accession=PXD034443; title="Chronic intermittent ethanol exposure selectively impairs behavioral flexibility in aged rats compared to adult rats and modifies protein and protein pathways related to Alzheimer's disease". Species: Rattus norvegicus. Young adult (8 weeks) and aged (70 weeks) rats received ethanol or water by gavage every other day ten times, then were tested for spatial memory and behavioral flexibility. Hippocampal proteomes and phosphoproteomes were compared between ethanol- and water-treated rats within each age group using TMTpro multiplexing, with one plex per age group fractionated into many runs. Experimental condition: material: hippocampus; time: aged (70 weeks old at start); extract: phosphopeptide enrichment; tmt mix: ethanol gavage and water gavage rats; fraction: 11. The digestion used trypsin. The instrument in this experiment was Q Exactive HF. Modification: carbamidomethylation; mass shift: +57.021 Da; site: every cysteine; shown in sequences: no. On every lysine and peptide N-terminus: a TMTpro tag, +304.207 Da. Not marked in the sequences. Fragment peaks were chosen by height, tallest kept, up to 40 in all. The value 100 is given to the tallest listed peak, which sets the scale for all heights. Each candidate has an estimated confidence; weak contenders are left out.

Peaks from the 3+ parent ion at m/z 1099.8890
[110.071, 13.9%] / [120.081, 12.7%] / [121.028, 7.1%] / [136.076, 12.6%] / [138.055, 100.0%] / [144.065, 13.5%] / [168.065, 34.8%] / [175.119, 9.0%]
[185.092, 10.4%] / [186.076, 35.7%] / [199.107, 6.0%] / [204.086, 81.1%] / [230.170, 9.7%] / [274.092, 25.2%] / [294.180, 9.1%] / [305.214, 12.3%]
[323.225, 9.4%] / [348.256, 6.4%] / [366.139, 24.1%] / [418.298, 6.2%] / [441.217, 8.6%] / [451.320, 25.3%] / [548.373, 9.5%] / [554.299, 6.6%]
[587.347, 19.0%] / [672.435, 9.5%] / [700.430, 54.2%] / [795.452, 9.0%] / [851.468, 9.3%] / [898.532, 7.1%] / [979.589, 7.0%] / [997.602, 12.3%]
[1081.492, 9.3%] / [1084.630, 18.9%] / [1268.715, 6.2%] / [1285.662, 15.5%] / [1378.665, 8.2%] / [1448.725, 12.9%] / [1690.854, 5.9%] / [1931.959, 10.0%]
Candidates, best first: {"GPQLPTVSPSPPVM(ox)IPTVPHAEYIEGS(ph)P": 0.85, "GPQLPTVSPSPPVM(ox)IPT(ph)VPHAEYIEGSP": 0.05}
These differ only in where the modification sits.
Modified residues: oxidation on M14 and phosphorylation on S27 | Mass error: +2.6 ppm | Matched intensity: 33% | Protein: Microtubule-associated protein 6 (Map6, Q63560) | Protein positions: 925-952 | Measured neutral mass: 3296.645 Da | Order not fixed by the main ion series: G1-Q3, P5-T6, P9-S10, P11-P28
Explained peaks for the first candidate:
[110.071, 13.9%] imm H / [120.081, 12.7%] ? / [121.028, 7.1%] ? / [136.076, 12.6%] imm Y / [138.055, 100.0%] ? / [144.065, 13.5%] ? / [168.065, 34.8%] ? / [175.119, 9.0%] ?
[185.092, 10.4%] y2-H3PO4 / [186.076, 35.7%] ? / [199.107, 6.0%] ? / [204.086, 81.1%] ? / [230.170, 9.7%] ? / [274.092, 25.2%] ? / [294.180, 9.1%] int PPV / [305.214, 12.3%] whole tag
[323.225, 9.4%] ? / [348.256, 6.4%] ? / [366.139, 24.1%] ? / [418.298, 6.2%] ? / [441.217, 8.6%] int PPVM(ox) / [451.320, 25.3%] ? / [548.373, 9.5%] ? / [554.299, 6.6%] int PPVM(ox)I
[587.347, 19.0%] b3 / [672.435, 9.5%] a4 / [700.430, 54.2%] b4 / [795.452, 9.0%] ? / [851.468, 9.3%] ? / [898.532, 7.1%] b6 / [979.589, 7.0%] b7-H2O / [997.602, 12.3%] b7
[1081.492, 9.3%] y10-H3PO4 / [1084.630, 18.9%] b8 / [1268.715, 6.2%] b10 / [1285.662, 15.5%] ? / [1378.665, 8.2%] y13-H3PO4 / [1448.725, 12.9%] ? / [1690.854, 5.9%] ? / [1931.959, 10.0%] y18-H3PO4